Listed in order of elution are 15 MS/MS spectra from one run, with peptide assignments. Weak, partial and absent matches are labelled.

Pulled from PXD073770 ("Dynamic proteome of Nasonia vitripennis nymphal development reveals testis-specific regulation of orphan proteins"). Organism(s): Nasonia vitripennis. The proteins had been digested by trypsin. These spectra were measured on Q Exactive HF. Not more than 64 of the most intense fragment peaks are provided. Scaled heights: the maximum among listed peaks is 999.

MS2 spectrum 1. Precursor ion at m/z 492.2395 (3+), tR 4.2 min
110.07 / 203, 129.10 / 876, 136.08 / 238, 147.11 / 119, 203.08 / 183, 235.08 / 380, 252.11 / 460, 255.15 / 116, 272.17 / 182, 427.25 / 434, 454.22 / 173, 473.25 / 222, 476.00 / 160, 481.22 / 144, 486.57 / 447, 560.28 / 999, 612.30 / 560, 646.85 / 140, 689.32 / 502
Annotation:
  272.17 y2+ +PR
  473.25 y4+ +SN
  560.28 y5+ +S
  689.32 y6+ +E
  612.30 y10++
  454.22 y11+++ +H
  252.11 b2+ +NH
  255.15 y2-NH3+
  235.08 b2-NH3+
  486.57 precursor-NH3+++
  110.07 immonium H
  136.08 immonium Y
Call: NHKDKYESSNPR
Est. probability: 90%
Lower-ranked matches: none
Precursor mass error: +0.4 ppm; Backbone bonds with an ion: 6 of 11; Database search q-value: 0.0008

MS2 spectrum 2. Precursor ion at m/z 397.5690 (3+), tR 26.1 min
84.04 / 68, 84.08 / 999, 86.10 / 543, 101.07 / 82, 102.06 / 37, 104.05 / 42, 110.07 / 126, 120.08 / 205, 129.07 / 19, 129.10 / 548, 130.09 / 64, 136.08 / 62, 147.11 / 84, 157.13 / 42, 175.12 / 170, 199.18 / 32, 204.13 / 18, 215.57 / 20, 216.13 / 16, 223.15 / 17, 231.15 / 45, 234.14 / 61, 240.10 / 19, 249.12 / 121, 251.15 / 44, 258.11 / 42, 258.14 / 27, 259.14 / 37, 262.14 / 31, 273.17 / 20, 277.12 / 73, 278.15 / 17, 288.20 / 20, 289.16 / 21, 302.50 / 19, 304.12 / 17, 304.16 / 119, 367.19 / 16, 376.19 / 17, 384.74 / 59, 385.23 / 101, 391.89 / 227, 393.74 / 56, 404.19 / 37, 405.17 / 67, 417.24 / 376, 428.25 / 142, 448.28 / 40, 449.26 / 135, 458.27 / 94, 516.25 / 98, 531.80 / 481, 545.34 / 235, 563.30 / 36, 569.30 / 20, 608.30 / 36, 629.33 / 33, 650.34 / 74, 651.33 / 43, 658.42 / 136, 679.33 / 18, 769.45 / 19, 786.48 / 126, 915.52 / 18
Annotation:
  175.12 y1+ +R
  304.16 y2+ +E
  417.24 y3+ +I
  545.34 y4+ +K
  273.17 y4++
  658.42 y5+ +L
  786.48 y6+ +Q
  393.74 y6++
  915.52 y7+ +E
  458.27 y7++
  531.80 y8++ +F
  769.45 y6-NH3+
  384.74 y6-H2O++
  385.23 y6-NH3++
  449.26 y7-H2O++
  259.14 b2-NH3+
  516.25 b4-NH3+
  629.33 b5-NH3+
  391.89 precursor-NH3+++
  240.10 internal-EQ-H2O
  249.12 internal-FE-CO
  258.11 internal-EQ
  277.12 internal-FE
  84.04 immonium E-H2O
  84.08 immonium K-NH3
  86.10 immonium L/I
  101.07 immonium Q
  102.06 immonium E
  120.08 immonium F
Call: KFEQLKIER
Est. probability: 99%
Lower-ranked matches: none
Precursor mass error: +2.7 ppm; Backbone bonds with an ion: 8 of 8; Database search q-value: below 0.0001

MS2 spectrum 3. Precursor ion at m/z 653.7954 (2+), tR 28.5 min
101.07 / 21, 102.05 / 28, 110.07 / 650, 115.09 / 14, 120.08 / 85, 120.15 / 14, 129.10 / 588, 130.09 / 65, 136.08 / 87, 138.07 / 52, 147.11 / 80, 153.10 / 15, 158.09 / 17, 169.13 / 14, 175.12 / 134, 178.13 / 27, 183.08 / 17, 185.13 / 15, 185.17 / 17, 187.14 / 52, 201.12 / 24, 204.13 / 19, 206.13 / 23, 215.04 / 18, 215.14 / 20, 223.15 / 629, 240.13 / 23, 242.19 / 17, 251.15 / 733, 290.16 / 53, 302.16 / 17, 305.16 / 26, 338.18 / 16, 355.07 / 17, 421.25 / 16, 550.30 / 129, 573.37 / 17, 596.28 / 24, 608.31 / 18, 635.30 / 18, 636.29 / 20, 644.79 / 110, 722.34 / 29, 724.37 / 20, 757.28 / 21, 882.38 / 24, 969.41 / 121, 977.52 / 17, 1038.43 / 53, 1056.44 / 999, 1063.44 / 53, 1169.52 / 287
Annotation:
  175.12 y1+ +R
  421.25 y3+ +VF
  550.30 y4+ +E
  722.34 y6+ +GD
  882.38 y7+ +C(+57.02)
  969.41 y8+ +S
  1056.44 y9+ +S
  1169.52 y10+ +L
  251.15 b2+ +HL
  338.18 b3+ +S
  757.28 b7+
  158.09 y1-NH3+
  305.16 y2-NH3+
  1038.43 y9-H2O+
  223.15 a2+
  644.79 precursor-H2O++
  201.12 internal-LS
  102.05 immonium E
  110.07 immonium H
  120.08 immonium F
Call: HLSSC(+57.02)GDEVFR
Est. probability: 99%
Lower-ranked matches: none
Precursor mass error: -0.7 ppm; Backbone bonds with an ion: 8 of 10; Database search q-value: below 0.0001

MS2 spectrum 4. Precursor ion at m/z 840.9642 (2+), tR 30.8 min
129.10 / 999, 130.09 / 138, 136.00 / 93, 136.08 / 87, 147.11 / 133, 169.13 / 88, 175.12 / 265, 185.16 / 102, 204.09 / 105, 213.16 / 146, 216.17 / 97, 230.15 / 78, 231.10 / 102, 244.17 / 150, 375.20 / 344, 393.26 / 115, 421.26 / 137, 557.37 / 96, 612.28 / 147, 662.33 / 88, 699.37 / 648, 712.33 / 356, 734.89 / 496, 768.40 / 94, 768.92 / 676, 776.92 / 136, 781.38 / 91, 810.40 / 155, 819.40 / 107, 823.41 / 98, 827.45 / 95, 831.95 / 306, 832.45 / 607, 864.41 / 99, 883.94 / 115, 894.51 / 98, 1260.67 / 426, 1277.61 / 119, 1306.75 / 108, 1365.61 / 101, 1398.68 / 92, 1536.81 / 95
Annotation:
  147.11 y1+ +K
  375.20 y4+ +GGN
  827.45 y8+
  1260.67 y12+
  699.37 y13++ +H
  734.89 y14++ +A
  213.16 b2+ +VL
  421.26 b4+ +AH
  1306.75 b12+
  129.10 y1-H2O+
  130.09 y1-NH3+
  185.16 a2+
  393.26 a4+
  831.95 precursor-H2O++
  832.45 precursor-NH3++
  136.08 immonium Y
Call: VLAHGGYRPLLEGGNK
Est. probability: 90%
Lower-ranked matches: none
Precursor mass error: +1.8 ppm; Backbone bonds with an ion: 6 of 15; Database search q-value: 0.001

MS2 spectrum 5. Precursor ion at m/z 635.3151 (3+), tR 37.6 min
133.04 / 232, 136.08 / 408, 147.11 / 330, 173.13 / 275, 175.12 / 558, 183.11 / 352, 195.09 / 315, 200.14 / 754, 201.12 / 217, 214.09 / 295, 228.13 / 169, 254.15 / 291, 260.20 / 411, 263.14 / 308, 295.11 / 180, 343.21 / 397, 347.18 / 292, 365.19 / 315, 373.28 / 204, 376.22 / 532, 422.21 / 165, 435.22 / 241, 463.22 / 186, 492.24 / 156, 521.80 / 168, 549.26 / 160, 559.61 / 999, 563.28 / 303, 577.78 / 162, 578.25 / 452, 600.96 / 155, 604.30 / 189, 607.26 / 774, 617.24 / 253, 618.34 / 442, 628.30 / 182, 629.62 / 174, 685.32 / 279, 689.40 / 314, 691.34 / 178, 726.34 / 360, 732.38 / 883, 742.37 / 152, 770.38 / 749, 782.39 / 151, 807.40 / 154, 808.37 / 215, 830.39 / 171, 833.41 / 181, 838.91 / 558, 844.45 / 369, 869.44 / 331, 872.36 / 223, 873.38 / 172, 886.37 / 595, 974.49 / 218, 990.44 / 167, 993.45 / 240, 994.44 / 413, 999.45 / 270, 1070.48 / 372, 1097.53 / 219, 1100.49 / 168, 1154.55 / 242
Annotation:
  175.12 y1+ +R
  343.21 y3+ +PA
  618.34 y5+ +FQ
  732.38 y6+ +N
  869.44 y7+ +H
  435.22 y7++
  1097.53 y9+ +PM
  549.26 y9++
  1154.55 y10+ +G
  577.78 y10++
  628.30 y11++ +T
  685.32 y12++ +N
  770.38 y14++ +GI
  838.91 y15++ +H
  559.61 y15+++
  228.13 b2+ +NI
  365.19 b3+ +H
  422.21 b4+ +G
  807.40 b8+
  830.39 y15-NH3++
  347.18 b3-H2O+
  200.14 a2+
Call: NIHGINTGPMHNFQPAR
Est. probability: 99%
Lower-ranked matches: none
Precursor mass error: -1.9 ppm; Backbone bonds with an ion: 12 of 16; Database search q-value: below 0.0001

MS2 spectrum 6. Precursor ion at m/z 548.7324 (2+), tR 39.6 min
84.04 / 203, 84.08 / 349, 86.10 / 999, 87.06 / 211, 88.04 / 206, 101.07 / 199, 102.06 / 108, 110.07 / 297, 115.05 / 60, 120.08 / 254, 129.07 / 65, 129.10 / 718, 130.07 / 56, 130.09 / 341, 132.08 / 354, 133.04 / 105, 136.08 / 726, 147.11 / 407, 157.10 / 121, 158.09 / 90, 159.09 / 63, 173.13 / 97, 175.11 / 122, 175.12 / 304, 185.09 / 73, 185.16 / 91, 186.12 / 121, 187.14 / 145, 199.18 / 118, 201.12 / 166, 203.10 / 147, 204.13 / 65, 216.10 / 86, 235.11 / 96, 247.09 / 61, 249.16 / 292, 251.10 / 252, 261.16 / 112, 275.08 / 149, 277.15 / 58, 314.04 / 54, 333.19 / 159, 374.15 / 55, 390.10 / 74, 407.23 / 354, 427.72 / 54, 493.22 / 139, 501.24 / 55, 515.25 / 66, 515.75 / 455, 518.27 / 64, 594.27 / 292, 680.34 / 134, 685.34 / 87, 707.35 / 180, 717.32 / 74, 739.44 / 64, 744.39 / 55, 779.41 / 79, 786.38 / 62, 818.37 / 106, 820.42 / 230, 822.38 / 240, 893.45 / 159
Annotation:
  147.11 y1+ +K
  333.19 y2+ +W
  493.22 y3+ +C(+57.02)
  594.27 y4+ +T
  707.35 y5+ +I
  822.38 y6+ +D
  275.08 b2+ +NC(+57.02)
  390.10 b3+ +D
  129.10 y1-H2O+
  130.09 y1-NH3+
  87.06 a1+
  247.09 a2+
  84.08 immonium K-NH3
  86.10 immonium L/I
  88.04 immonium D
  133.04 immonium C(cam)
  159.09 immonium W
Call: NC(+57.02)DITC(+57.02)WK
Est. probability: 99%
Lower-ranked matches: none
Precursor mass error: +2.3 ppm; Backbone bonds with an ion: 6 of 7; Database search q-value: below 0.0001
Likely co-fragmented peptide: TTNVC(+57.02)IPYK (2+, m/z 548.28): b2+ 203.10, y3+ 407.23, y5+ 680.34, y6+ 779.41, b7+ 786.38, y7+ 893.45

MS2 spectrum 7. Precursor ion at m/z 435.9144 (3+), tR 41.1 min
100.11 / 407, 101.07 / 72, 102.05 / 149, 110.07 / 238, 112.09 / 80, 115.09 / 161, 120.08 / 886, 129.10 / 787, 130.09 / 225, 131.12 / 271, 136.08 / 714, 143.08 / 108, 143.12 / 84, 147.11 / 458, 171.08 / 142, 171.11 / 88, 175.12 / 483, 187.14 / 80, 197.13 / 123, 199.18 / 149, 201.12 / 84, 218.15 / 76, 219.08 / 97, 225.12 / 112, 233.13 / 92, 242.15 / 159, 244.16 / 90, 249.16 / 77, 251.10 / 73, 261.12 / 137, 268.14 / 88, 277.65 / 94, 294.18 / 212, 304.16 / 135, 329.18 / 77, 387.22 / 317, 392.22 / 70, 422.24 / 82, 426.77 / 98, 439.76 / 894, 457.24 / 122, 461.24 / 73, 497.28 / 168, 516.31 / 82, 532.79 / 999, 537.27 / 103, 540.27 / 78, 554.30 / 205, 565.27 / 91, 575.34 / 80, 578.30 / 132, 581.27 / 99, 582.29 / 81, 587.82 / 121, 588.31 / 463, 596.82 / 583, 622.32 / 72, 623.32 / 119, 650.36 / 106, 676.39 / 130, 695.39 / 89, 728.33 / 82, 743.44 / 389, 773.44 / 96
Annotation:
  175.12 y1+ +R
  439.76 y7++
  497.28 y8++ +D
  532.79 y9++ +A
  596.82 y10++ +Q
  242.15 b2+ +IQ
  578.30 y4-NH3+
  587.82 y10-H2O++
  588.31 y10-NH3++
  225.12 b2-NH3+
  101.07 immonium Q
  112.09 immonium R-NH3
  136.08 immonium Y
Call: IQADGLLYTRR
Est. probability: 99%
Lower-ranked matches: none
Precursor mass error: +1.0 ppm; Backbone bonds with an ion: 5 of 10; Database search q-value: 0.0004

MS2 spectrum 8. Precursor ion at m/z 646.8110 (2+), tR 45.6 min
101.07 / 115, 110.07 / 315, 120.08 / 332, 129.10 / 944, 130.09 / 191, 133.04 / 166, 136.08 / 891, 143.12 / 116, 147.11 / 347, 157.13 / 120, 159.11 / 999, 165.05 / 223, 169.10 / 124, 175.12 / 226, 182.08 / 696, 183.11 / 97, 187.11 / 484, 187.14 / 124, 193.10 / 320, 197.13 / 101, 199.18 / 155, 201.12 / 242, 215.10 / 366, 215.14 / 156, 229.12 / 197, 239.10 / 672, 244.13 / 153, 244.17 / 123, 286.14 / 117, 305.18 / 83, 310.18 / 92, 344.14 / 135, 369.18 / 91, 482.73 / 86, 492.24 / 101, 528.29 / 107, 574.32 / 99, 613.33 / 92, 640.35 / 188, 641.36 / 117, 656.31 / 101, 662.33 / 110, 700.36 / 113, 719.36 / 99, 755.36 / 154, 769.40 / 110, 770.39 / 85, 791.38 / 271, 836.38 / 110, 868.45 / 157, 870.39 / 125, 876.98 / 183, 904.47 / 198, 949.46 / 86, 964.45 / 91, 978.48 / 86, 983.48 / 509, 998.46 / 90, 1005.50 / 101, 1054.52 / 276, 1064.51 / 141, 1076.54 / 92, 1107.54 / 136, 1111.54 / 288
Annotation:
  182.08 y1+ +Y
  239.10 y2+ +G
  836.38 y8+
  949.46 y9+ +I
  1064.51 y10+ +D
  229.12 b2+ +ID
  344.14 b3+ +D
  613.33 b5+ +IR
  700.36 b6+ +S
  868.45 b8+ +PA
  983.48 b9+ +D
  492.24 b9++
  1054.52 b10+ +A
  1111.54 b11+ +G
  201.12 a2+
  136.08 immonium Y
Call: IDDIRSPADAGY
Est. probability: 99%
Lower-ranked matches: none
Precursor mass error: +2.3 ppm; Backbone bonds with an ion: 9 of 11; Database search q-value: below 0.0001
Likely co-fragmented peptide: VDATIESDLAEK (2+, m/z 645.83): y1+ 147.11, b2+ 215.10, b3+ 286.14, y6+ 662.33, y7+ 791.38, y8+ 904.47, y9+ 1005.50, y10+ 1076.54

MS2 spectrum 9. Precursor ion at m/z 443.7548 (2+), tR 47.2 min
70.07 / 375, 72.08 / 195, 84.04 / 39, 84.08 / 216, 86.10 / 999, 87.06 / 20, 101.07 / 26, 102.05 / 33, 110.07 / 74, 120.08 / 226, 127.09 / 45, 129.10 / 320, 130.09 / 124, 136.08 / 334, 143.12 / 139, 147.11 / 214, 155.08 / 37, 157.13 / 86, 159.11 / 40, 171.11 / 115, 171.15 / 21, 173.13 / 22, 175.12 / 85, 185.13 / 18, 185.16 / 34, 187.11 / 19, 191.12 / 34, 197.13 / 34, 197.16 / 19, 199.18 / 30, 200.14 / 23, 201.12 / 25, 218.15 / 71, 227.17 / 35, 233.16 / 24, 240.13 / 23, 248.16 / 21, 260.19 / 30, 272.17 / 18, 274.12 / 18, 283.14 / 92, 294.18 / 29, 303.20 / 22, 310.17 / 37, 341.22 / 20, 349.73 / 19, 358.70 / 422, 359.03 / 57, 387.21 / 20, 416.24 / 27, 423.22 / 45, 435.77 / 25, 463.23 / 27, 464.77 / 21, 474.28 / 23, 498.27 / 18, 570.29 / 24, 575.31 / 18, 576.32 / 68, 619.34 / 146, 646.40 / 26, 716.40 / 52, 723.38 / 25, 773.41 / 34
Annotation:
  147.11 y1+ +K
  423.22 y3+ +FE
  619.34 y5+ +PV
  310.17 y5++
  716.40 y6+ +P
  358.70 y6++
  773.41 y7+ +G
  171.11 b2+ +LG
  129.10 y1-H2O+
  130.09 y1-NH3+
  143.12 a2+
  127.09 internal-GP-CO
  155.08 internal-GP
  197.13 internal-PV
  294.18 internal-PPV
  570.29 internal-PPVFE
  70.07 immonium P
  72.08 immonium V
  84.04 immonium E-H2O
  84.08 immonium K-NH3
  86.10 immonium L/I
  102.05 immonium E
  120.08 immonium F
Call: LGPPVFEK
Est. probability: 95%
Lower-ranked matches: none
Precursor mass error: -1.1 ppm; Backbone bonds with an ion: 5 of 7; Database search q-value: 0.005

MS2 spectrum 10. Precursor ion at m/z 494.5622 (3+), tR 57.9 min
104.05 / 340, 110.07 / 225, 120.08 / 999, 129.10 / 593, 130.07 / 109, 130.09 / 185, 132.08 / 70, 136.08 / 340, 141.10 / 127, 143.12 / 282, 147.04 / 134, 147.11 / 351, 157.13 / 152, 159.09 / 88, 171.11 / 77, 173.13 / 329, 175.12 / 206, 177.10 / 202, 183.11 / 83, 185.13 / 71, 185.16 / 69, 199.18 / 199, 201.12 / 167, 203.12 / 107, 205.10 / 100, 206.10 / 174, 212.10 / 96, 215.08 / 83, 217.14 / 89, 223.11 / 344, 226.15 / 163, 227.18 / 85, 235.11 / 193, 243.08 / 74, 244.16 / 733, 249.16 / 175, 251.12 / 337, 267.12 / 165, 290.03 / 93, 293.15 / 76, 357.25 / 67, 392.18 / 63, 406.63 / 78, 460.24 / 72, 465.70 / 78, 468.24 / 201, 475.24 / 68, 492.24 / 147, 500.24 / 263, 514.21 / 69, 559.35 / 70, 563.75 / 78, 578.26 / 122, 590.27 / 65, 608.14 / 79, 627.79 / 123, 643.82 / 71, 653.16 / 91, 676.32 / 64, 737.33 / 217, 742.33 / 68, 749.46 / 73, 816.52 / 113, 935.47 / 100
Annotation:
  147.11 y1+ +K
  244.16 y2+ +P
  357.25 y3+ +L
  500.24 y8++
  129.10 y1-H2O+
  130.09 y1-NH3+
  226.15 y2-H2O+
  468.24 y8-CH4SO++
  251.12 a2+
  104.05 immonium M
  110.07 immonium H
  120.08 immonium F
Call: MFGFPNHM(+15.99)M(+15.99)LPK
Est. probability: 45%
Lower-ranked matches: M(+15.99)FGFPNHM(+15.99)MLPK (25%); M(+15.99)FGFPNHMM(+15.99)LPK (20%)
These differ only in where the modification sits.

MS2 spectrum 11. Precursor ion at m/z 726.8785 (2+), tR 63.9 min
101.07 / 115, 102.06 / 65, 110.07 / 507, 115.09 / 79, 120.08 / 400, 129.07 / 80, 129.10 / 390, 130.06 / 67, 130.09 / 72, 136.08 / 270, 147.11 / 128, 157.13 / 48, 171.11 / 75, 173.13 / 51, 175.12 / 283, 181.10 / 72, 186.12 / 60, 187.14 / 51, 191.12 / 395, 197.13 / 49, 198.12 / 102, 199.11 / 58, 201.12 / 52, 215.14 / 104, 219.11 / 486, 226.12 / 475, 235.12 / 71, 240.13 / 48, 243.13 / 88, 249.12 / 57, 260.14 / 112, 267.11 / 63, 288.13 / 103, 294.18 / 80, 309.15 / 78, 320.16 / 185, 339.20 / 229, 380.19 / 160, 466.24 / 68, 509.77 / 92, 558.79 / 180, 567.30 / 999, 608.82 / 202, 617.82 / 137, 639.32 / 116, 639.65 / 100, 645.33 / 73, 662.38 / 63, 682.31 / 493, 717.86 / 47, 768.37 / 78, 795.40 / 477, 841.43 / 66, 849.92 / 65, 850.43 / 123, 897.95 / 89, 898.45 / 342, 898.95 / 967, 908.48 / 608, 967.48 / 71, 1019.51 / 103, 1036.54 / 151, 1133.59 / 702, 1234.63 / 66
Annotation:
  175.12 y1+ +R
  466.24 y3+ +YQ
  682.31 y5+ +DT
  795.40 y6+ +I
  908.48 y7+ +L
  1036.54 y8+ +Q
  1133.59 y9+ +P
  1234.63 y10+ +T
  617.82 y10++
  219.11 b2+ +AF
  320.16 b3+ +T
  1019.51 y8-NH3+
  509.77 y8-H2O++
  558.79 y9-NH3++
  608.82 y10-H2O++
  191.12 a2+
  717.86 precursor-H2O++
  171.11 internal-TP-CO
  181.10 internal-TP-H2O
  198.12 internal-PQ-CO
  199.11 internal-TP
  226.12 internal-PQ
  249.12 internal-FT
  339.20 internal-PQL
  101.07 immonium Q
  120.08 immonium F
  136.08 immonium Y
Call: AFTPQLIDTYQR
Est. probability: 99%
Lower-ranked matches: none
Precursor mass error: +1.1 ppm; Backbone bonds with an ion: 8 of 11; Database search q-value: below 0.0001

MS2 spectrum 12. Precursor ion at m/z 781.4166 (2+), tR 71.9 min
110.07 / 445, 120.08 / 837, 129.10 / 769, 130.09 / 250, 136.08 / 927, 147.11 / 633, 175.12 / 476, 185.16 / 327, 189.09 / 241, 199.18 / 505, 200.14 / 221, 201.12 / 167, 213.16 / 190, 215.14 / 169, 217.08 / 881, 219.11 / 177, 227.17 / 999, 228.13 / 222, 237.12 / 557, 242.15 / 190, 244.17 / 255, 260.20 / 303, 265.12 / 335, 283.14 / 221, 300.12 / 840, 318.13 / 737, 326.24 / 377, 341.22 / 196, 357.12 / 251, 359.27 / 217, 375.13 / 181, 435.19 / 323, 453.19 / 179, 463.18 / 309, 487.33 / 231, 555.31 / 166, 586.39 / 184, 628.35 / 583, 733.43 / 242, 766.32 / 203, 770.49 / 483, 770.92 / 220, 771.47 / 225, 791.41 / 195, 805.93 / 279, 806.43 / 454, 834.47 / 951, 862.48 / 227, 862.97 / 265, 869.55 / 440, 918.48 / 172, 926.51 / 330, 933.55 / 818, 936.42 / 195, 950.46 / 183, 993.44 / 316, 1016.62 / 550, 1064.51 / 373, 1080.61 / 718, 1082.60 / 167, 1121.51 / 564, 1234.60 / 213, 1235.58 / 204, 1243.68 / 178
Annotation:
  147.11 y1+ +K
  228.13 b2+ +NL
  341.22 b3+ +L
  129.10 y1-H2O+
  130.09 y1-NH3+
  200.14 a2+
  136.08 immonium Y
Call: NLLLGYISSPQNDK
Est. probability: 55%
Lower-ranked matches: another sequence or form (45%)

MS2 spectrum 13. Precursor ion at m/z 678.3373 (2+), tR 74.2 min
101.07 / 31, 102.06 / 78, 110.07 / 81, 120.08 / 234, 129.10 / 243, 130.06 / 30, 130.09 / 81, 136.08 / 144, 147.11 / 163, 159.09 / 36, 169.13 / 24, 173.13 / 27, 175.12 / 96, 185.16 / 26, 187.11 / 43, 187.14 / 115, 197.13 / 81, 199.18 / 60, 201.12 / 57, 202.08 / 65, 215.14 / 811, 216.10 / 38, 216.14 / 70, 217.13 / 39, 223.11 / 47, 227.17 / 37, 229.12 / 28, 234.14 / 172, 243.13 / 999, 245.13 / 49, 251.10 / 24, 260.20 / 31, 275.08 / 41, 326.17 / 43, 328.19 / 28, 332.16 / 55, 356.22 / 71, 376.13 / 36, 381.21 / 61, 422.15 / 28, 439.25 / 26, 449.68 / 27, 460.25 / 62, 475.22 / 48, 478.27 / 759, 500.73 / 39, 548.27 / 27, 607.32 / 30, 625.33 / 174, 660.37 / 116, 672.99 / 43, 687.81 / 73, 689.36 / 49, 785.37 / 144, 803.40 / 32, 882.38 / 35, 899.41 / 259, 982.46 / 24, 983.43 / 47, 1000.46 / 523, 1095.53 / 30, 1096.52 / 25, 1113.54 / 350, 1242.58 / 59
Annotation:
  147.11 y1+ +K
  234.14 y2+ +S
  381.21 y3+ +F
  478.27 y4+ +P
  625.33 y5+ +F
  785.37 y6+ +C(+57.02)
  899.41 y7+ +N
  1000.46 y8+ +T
  500.73 y8++
  1113.54 y9+ +I
  1242.58 y10+ +E
  243.13 b2+ +LE
  356.22 b3+ +I
  129.10 y1-H2O+
  130.09 y1-NH3+
  460.25 y4-H2O+
  607.32 y5-H2O+
  882.38 y7-NH3+
  983.43 y8-NH3+
  1095.53 y9-H2O+
  1096.52 y9-NH3+
  548.27 y9-H2O++
  439.25 b4-H2O+
  215.14 a2+
  216.10 internal-TN
  217.13 internal-FP-CO
  245.13 internal-FP
  275.08 internal-NC(+57.02)
  332.16 internal-PFS
  376.13 internal-TNC(+57.02)
  422.15 internal-NC(+57.02)F
  102.06 immonium E
  120.08 immonium F
Call: LEITNC(+57.02)FPFSK
Est. probability: 99%
Lower-ranked matches: none
Precursor mass error: +0.7 ppm; Backbone bonds with an ion: 10 of 10; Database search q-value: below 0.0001

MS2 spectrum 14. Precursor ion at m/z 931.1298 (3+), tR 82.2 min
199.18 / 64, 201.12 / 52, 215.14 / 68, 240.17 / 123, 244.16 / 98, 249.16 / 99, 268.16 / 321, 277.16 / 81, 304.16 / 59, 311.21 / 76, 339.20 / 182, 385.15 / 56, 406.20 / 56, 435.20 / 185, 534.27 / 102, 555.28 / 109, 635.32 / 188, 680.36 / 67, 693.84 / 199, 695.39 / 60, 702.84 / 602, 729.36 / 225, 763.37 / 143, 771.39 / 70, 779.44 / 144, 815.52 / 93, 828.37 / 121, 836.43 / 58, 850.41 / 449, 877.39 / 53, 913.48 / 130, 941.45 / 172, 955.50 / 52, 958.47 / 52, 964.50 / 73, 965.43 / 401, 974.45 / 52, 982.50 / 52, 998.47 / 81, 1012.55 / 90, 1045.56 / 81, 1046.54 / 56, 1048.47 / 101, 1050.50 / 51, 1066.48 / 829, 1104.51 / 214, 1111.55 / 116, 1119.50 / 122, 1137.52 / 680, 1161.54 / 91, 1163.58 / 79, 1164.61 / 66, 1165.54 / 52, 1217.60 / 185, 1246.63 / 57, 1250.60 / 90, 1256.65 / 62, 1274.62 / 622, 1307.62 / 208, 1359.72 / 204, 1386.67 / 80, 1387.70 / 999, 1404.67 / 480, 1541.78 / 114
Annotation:
  304.16 y2+ +ER
  435.20 y3+ +M
  534.27 y4+ +V
  635.32 y5+ +T
  763.37 y6+ +Q
  850.41 y7+ +S
  965.43 y8+ +D
  1066.48 y9+ +T
  1137.52 y10+ +A
  1250.60 y11+ +L
  1307.62 y12+ +G
  1404.67 y13+ +P
  702.84 y13++
  982.50 y18++
  277.16 b2+ +IY
  406.20 b3+ +E
  828.37 b7+
  941.45 b8+ +L
  1104.51 b9+ +Y
  1217.60 b10+ +L
  1274.62 b11+ +G
  1387.70 b12+ +L
  1541.78 b14+ +PG
  771.39 b14++
  1048.47 y9-H2O+
  1119.50 y10-H2O+
  1386.67 y13-H2O+
  693.84 y13-H2O++
  249.16 a2+
  1246.63 a11+
  1359.72 a12+
  201.12 internal-TV
  268.16 internal-GLP
  339.20 internal-PGLA
  555.28 internal-PGLATD
Call: IYEMGPHLYLGLPGLATDSQTVMER
Est. probability: 99%
Lower-ranked matches: none
Precursor mass error: -1.6 ppm; Backbone bonds with an ion: 19 of 24; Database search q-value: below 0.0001

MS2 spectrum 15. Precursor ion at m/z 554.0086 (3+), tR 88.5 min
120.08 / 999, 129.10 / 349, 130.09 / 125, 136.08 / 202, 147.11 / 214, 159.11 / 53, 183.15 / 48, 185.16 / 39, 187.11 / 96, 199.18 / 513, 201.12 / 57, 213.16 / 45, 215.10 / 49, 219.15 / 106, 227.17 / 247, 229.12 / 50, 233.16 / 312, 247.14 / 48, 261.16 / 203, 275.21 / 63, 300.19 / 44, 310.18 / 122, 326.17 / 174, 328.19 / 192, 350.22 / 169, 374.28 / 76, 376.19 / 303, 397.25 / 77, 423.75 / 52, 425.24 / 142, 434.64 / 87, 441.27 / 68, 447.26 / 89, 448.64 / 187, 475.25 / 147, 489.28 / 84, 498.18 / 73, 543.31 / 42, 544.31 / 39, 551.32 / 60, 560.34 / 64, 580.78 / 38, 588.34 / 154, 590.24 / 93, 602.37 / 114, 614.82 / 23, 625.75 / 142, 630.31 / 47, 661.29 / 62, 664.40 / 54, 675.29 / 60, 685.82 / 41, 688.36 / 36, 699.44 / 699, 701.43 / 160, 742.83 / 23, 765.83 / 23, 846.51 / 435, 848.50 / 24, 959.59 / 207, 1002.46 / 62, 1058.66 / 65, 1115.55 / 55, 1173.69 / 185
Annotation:
  147.11 y1+ +K
  275.21 y2+ +K
  374.28 y3+ +V
  699.44 y6+ +PLD
  350.22 y6++
  846.51 y7+ +F
  423.75 y7++
  959.59 y8+ +L
  1058.66 y9+ +V
  1173.69 y10+ +D
  227.17 b2+ +IL
  701.43 b6+
  129.10 y1-H2O+
  130.09 y1-NH3+
  199.18 a2+
  185.16 internal-VL-CO
  187.11 internal-DV-CO
  201.12 internal-LD-CO
  213.16 internal-VL
  215.10 internal-DV
  229.12 internal-LD
  233.16 internal-LF-CO
  261.16 internal-LF
  326.17 internal-PLD
  328.19 internal-LDV
  376.19 internal-FLD
  425.24 internal-PLDV
  441.27 internal-LDVL
  475.25 internal-FLDV
  120.08 immonium F
Call: ILFLDVLFPLDVKK
Est. probability: 99%
Lower-ranked matches: none
Precursor mass error: +1.7 ppm; Backbone bonds with an ion: 9 of 13; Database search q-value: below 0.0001